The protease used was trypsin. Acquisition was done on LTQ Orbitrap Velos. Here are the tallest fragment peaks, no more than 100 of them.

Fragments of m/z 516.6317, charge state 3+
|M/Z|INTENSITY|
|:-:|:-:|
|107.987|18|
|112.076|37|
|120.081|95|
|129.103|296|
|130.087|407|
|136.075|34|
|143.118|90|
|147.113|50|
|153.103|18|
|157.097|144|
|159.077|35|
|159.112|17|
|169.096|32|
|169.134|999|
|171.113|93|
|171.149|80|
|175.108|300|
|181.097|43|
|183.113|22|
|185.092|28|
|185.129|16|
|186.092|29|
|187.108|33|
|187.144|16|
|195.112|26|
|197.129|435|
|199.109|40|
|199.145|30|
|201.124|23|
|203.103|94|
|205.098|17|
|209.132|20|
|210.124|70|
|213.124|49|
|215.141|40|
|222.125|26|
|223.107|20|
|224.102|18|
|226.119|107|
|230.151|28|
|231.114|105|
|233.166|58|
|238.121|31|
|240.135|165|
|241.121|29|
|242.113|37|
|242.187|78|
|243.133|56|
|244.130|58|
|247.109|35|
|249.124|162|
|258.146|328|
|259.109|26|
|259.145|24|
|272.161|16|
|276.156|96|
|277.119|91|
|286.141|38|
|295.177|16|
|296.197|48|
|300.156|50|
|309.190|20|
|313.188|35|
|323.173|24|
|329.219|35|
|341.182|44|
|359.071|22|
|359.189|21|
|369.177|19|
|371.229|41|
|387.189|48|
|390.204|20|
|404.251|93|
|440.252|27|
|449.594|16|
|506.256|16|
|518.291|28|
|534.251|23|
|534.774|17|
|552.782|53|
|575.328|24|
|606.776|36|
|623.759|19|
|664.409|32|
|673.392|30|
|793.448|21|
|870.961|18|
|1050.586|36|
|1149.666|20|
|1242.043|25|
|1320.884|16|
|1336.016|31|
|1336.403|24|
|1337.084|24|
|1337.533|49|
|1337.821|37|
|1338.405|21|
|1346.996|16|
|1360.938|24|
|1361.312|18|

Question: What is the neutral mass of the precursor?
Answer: 1546.873 Da, calculated as (m/z − 1.00728) × 3.

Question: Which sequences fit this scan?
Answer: TTPVVSGIEFLKEK
Posterior probability: 0.99

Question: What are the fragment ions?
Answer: imm(F) at 120.081 | y1-H2O at 129.103 | y1-NH3 at 130.087 | y1 at 147.113 | a2 at 175.108 | b2-H2O at 185.092 | b2 at 203.103 | internal VSG-H2O at 226.119 | internal VSG at 244.130 | y2-H2O at 258.146 | a3 at 272.161 | y2 at 276.156 | internal PVV at 296.197 | b3 at 300.156 | internal LKE at 371.229 | internal SGIE at 387.189 | internal IEF at 390.204 | y3 at 404.251 | internal PVVSG at 440.252 | y10^2 at 575.328 | y5 at 664.409 | y12^2 at 673.392 | y6 at 793.448 | y9 at 1050.586